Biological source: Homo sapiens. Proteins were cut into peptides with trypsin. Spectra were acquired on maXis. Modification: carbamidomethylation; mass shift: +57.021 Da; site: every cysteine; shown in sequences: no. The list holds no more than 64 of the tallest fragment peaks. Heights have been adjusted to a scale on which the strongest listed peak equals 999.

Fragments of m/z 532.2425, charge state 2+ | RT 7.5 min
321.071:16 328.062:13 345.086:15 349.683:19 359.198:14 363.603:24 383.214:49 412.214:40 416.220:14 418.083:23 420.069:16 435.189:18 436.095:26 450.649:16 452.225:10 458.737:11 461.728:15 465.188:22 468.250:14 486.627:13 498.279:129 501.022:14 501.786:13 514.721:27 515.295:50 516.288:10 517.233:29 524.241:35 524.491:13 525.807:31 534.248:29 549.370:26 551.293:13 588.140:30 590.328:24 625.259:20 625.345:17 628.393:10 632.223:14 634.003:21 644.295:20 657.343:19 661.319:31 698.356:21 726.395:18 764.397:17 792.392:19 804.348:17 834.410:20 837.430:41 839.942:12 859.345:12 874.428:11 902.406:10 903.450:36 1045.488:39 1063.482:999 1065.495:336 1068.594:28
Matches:
1. CCDIPSRR (probable)
PTMs: only the fixed ones; Theoretical neutral mass: 1062.4699 Da; Error: +0.5 ppm; Explained intensity: 50%; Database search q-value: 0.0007; Organism: Homo sapiens; Neutral mass: 1062.470 Da; Order taken from the database: P5-R8
Fragment matches: 321.071 (b2), 418.083 (b3-H2O), 436.095 (b3), 452.225 (y7++), 498.279 (y4-NH3), 515.295 (y4), 628.393 (y5), 726.395 (y6-NH3), 903.450 (y7), 1063.482 (prec)